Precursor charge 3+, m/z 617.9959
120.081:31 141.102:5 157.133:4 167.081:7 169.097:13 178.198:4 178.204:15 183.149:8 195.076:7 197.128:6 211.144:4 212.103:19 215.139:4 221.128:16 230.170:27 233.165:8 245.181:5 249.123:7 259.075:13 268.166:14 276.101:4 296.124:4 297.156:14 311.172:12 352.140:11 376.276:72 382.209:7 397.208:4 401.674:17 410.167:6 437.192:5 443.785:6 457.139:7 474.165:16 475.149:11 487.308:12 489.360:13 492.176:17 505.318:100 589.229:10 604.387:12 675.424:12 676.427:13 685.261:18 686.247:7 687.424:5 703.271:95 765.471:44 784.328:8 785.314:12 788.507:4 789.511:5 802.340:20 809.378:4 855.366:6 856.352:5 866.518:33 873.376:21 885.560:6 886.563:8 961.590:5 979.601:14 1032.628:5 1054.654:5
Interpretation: QM[Oxidation]TDPNVALTFLEK[TMT6plex] - 0.99
Chemical formula: C79[13C]4H135N18[15N]O26S
Calculated mass: 1850.9651 Da
Mass error: +0.4 ppm
Matched intensity: 73%
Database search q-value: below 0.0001
Organism: Mus musculus
Residues the ladder does not order: Q1-M2, T3-D4, F11-L12
Peak annotations: 120.08 imm(F), 197.13 LT-H2O internal, 212.10 b2-CH4SO, 215.14 LT internal, 221.13 TF-CO internal, 230.17 tag ion, 249.12 TF internal, 259.08 b2-NH3, 276.10 b2, 311.17 PNV internal, 376.28 y1, 382.21 PNVA internal, 474.17 b4-H2O, 475.15 b4-NH3, 487.31 y2-H2O, 492.18 b4, 505.32 y2, 589.23 b5, 685.26 b6-H2O, 686.25 b6-NH3, 703.27 b6, 765.47 y4, 784.33 b7-H2O, 785.31 b7-NH3, 802.34 b7, 809.38 b8-CH4SO, 855.37 b8-H2O, 856.35 b8-NH3, 866.52 y5, 873.38 b8, 961.59 y6-H2O, 979.60 y6, 1032.63 y7-H2O

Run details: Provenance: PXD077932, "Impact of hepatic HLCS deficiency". Species: Mus musculus. Conditions of this sample: run type: fraction series; material: liver; genotype: Hlcs floxed; time: 24 h fasted; tmt mix: eGFP-injected control and iCre-injected Hlcs liver knockout; fraction: 14. Proteolysis was carried out with trypsin. Peptides were fragmented with HCD and the spectra were recorded on Orbitrap Fusion Lumos.